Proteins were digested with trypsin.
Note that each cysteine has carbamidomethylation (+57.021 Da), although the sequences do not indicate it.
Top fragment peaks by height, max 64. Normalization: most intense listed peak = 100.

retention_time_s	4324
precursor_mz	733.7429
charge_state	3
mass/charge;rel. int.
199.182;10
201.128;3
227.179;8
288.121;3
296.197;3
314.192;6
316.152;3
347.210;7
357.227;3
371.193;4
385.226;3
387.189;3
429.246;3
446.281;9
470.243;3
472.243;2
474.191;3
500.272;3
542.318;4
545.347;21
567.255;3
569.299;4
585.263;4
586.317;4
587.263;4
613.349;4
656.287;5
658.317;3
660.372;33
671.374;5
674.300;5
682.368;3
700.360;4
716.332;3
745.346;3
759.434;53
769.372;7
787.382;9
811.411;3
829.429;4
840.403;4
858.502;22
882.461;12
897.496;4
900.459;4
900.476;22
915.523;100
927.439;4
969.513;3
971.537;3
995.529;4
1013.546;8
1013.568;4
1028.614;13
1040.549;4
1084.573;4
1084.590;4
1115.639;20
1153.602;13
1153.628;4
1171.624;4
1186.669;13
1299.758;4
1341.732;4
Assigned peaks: 199.182 [a2] | 227.179 [b2] | 288.121 [internal ASE] | 296.197 [b3-H2O] | 316.152 [internal SLD] | 347.210 [y3] | 371.193 [internal GVVD] | 387.189 [internal SLDA] | 429.246 [y4-NH3] | 542.318 [b5] | 545.347 [y5] | 613.349 [b6] | 660.372 [y6] | 682.368 [b7-H2O] | 759.434 [y7] | 811.411 [b8-H2O] | 829.429 [b8] | 858.502 [y8] | 882.461 [b9-H2O] | 900.459 [b9] | 915.523 [y9] | 995.529 [b10-H2O] | 1013.546 [b10] | 1028.614 [y10] | 1084.590 [b11] | 1115.639 [y11] | 1153.602 [b12-H2O] | 1171.624 [b12] | 1186.669 [y12] | 1299.758 [y13] | 1341.732 [b14]
Peptide call: IISLDASEALASLGVVDVVTAR
Estimated probability: 99%
PTMs: none; Molecular formula: C96H167N25O33; Monoisotopic mass: 2198.2158 Da; Error: -4.1 ppm; Bond coverage: 14 of 21; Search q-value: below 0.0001